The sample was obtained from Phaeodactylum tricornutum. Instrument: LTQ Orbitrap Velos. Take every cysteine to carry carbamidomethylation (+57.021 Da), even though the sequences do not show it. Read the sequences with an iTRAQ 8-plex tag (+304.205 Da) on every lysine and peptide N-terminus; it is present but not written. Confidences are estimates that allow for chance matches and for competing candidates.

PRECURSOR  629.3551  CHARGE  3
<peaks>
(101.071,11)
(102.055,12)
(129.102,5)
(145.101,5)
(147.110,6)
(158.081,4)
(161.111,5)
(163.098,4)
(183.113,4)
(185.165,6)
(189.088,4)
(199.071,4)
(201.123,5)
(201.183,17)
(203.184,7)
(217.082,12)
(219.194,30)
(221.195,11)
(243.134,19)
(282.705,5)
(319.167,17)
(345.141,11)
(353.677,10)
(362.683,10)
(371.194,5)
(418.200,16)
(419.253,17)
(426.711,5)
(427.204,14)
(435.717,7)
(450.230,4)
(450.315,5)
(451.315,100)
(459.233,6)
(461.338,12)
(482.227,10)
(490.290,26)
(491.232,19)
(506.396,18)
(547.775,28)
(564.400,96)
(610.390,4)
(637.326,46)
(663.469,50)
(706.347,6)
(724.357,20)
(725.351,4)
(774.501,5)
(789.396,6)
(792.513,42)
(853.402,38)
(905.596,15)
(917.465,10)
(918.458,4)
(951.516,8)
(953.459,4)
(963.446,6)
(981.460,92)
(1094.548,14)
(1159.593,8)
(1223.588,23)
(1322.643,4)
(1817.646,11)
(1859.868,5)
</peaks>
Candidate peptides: {"NAM[+15.9949]SEQLEVIK": 0.99}
Elemental formula: C67[13C]14H140N20[15N]2O26S
Calculated monoisotopic mass: 1885.0440 Da
Error: -0.3 ppm
Explained intensity: 69%
Neutral mass: 1885.043 Da
Peak annotations: 451.315 y1, 564.400 y2, 282.705 y2++, 663.469 y3, 792.513 y4, 905.596 y5, 419.253 b1, 490.290 b2, 637.326 b3, 724.357 b4, 853.402 b5, 981.460 b6, 1094.548 b7, 1223.588 b8, 1322.643 b9, 774.501 y4-H2O, 706.347 b4-H2O, 789.396 b5-CH4SO, 917.465 b6-CH4SO, 963.446 b6-H2O, 1159.593 b8-CH4SO, 953.459 a6, 189.088 SE-CO internal, 199.071 SE-H2O internal, 217.082 SE internal, 243.134 LE internal, 345.141 SEQ internal, 371.194 EQL internal, 101.071 immonium Q, 102.055 immonium E, 725.351 b4 M+1, 918.458 b6-CH4SO M+1